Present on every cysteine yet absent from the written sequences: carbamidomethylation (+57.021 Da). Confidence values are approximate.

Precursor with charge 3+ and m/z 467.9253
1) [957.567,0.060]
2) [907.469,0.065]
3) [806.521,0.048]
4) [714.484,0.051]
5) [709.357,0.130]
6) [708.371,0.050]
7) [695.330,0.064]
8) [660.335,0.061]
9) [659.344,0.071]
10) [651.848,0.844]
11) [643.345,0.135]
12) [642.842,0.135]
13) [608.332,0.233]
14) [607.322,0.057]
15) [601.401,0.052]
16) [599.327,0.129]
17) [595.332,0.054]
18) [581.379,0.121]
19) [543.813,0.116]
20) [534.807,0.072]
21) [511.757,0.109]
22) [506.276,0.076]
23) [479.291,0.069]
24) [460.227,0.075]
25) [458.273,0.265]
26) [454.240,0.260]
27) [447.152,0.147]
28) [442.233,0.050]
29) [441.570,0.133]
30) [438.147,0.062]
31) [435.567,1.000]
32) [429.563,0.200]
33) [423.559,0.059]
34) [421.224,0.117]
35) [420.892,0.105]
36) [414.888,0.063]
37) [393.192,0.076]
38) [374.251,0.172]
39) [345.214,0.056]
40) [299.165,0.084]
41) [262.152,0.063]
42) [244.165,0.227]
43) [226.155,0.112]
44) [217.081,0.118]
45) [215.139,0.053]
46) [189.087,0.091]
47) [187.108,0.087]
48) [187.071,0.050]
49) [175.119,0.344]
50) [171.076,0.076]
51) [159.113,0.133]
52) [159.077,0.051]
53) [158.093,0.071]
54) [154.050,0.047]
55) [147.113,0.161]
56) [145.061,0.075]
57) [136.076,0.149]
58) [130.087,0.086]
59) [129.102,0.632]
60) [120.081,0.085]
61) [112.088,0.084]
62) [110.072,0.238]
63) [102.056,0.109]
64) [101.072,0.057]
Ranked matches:
* VSEEENLKKTPK (confidence 99%)
Theoretical neutral mass: 1400.7511 Da
Bonds covered: 9 of 11
Protein match: RRP15-like protein (RRP15, Q9Y3B9)
Residues: 10-21
Taxon: Homo sapiens
Order taken from the database: E5-N6
Annotated peaks:
m/z 147.113: y1
m/z 244.165: y2
m/z 345.214: y3
m/z 601.401: y5
m/z 714.484: y6
m/z 957.567: y8
m/z 479.291: y8^2
m/z 543.813: y9^2
m/z 608.332: y10^2
m/z 651.848: y11^2
m/z 187.108: b2
m/z 129.102: y1-18
m/z 130.087: y1-17
m/z 226.155: y2-18
m/z 534.807: y9-18^2
m/z 599.327: y10-18^2
m/z 642.842: y11-18^2
m/z 159.113: a2
m/z 102.056: Imm-E
m/z 643.345: y11-18^2 13C

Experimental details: Sample: Homo sapiens. Sample details: strain: HCC1143; material: cells; extract: HLA class I bound peptides (immunoprecipitation); method: Q Exactive. Ion dissociation was performed by HCD.